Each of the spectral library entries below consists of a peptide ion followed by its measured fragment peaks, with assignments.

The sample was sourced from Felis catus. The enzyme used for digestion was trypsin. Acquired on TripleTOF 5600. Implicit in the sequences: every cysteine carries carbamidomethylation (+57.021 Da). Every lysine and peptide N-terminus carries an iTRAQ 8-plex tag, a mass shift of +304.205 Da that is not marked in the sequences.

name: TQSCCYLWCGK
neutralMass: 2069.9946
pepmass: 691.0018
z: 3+
productMz: [159.094, 508.336, 136.078, 534.312, 668.361, 451.313, 941.401, 854.449, 201.185, 219.196, 850.392, 205.192, 668.389, 1104.441, 621.350, 388.246, 850.369, 850.414, 133.046, 406.258, 1104.492, 203.185, 1217.557, 1076.464, 221.196, 1104.468, 305.212, 223.201, 145.107, 781.372, 143.107, 141.100, 580.356, 1217.585, 693.440, 913.395, 130.067, 433.262, 941.429, 1076.503, 1217.525, 147.112, 132.084, 376.254, 149.119, 603.346, 621.352, 603.327, 433.279, 564.307, 913.432, 651.351, 854.407, 759.396, 139.089, 689.393, 516.297, 734.374, 187.089, 753.391, 1076.424, 669.355, 170.062, 651.329]
relInt: [100, 78, 73, 48, 48, 41, 41, 40, 36, 34, 32, 28, 27, 27, 26, 25, 25, 25, 23, 23, 23, 22, 22, 20, 20, 18, 18, 18, 18, 17, 16, 16, 15, 15, 15, 15, 14, 14, 13, 13, 12, 12, 12, 11, 11, 11, 11, 11, 10, 10, 10, 10, 9, 9, 9, 9, 8, 8, 8, 8, 8, 8, 8, 8]
ion: ["W immonium", "y2", "Y immonium", "b2", "y3", "y1", "b5", "y4", null, null, null, null, null, null, "b3", null, null, null, null, "b1", null, null, "b7", null, null, "b6", "tag ion", null, null, "b4", null, null, null, null, null, null, null, null, null, null, null, null, null, null, null, "b3-H2O", null, null, null, null, null, "y3-NH3", null, null, null, null, "b2-H2O", null, null, null, null, null, null, null]
Certainty: very strong

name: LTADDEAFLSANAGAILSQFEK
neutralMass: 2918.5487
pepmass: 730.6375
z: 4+
productMz: [259.094, 1020.495, 201.184, 451.314, 1020.530, 949.489, 949.468, 219.195, 323.223, 418.297, 580.361, 727.415, 305.210, 739.414, 727.442, 257.094, 705.412, 820.426, 1168.580, 942.536, 145.102, 451.294, 1167.606, 590.384, 820.442, 143.110, 580.341, 186.089, 416.217, 519.341, 175.119, 837.462, 418.283, 1020.459, 136.075, 205.189, 314.142, 942.492, 157.098, 225.161, 406.166, 1459.885, 562.357, 820.396, 1021.483, 539.358, 949.517, 1167.563, 1133.614, 216.096, 245.076, 538.364, 605.294, 368.159, 855.467, 221.198, 223.201, 942.461, 1280.663, 451.340, 523.283, 1133.519, 149.117, 740.441]
relInt: [100, 43, 41, 37, 36, 35, 34, 32, 32, 28, 23, 22, 22, 18, 17, 17, 16, 15, 15, 14, 14, 14, 13, 13, 13, 12, 12, 11, 11, 11, 11, 11, 11, 10, 10, 10, 10, 10, 10, 10, 10, 10, 9, 9, 9, 9, 9, 9, 9, 9, 9, 8, 8, 8, 8, 8, 8, 8, 8, 7, 7, 7, 7, 7]
ion: [null, null, null, "y1", "b7", null, "b6", null, null, "b1", "y2", null, "tag ion", null, "y3", null, "b4", null, null, "y5", null, null, null, "b3", "b5", null, null, null, null, "b2", null, "y4-H2O", null, null, null, null, null, null, null, null, null, null, "y2-H2O", null, null, null, null, "b8", null, null, null, null, null, null, null, null, null, null, "b9", null, null, null, null, null]
Certainty: very strong

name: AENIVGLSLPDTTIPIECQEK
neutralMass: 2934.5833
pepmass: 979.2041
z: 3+
productMz: [619.335, 1070.629, 732.422, 1207.626, 1207.656, 831.503, 1183.699, 888.500, 379.163, 1088.618, 888.531, 1001.597, 1207.591, 1070.594, 732.394, 831.461, 831.481, 213.084, 1183.737, 397.174, 183.147, 1201.719, 376.247, 451.315, 296.122, 704.416, 185.092, 1183.667, 1088.651, 1208.674, 1070.666, 868.448, 580.362, 997.521, 314.137, 732.454, 201.182, 1001.569, 997.492, 211.144, 353.140, 505.291, 1201.677, 868.477, 733.440, 305.207, 219.191, 451.296, 1189.616, 505.306, 620.349, 619.301, 340.189, 831.488, 436.250, 240.128, 1001.548, 1207.647, 903.437, 505.276, 620.326, 1201.763, 145.098, 418.139]
relInt: [100, 94, 81, 76, 69, 60, 56, 54, 52, 49, 47, 46, 46, 45, 41, 40, 40, 35, 34, 33, 30, 27, 27, 26, 26, 25, 25, 23, 22, 21, 21, 20, 20, 17, 17, 17, 16, 16, 16, 16, 15, 15, 15, 14, 14, 13, 13, 13, 12, 12, 12, 11, 11, 11, 11, 11, 11, 11, 11, 11, 10, 10, 9, 9]
ion: ["b3", "b8-H2O", "b4", "y7", null, null, "b9-H2O", "b6", null, "b8", null, "b7", null, null, null, null, null, null, null, null, "int. LP-CO", "b9", "b1", "y1", "int. PDT-H2O", null, null, null, null, null, null, "y4", "y2", null, "int. PDT", null, null, null, "y5", "int. LP", null, "b2", null, null, null, null, null, null, "y7-H2O", null, null, null, "int. PIE", "b5", null, null, null, "y19-NH3^2", null, null, null, null, null, "int. ECQ"]
Certainty: very strong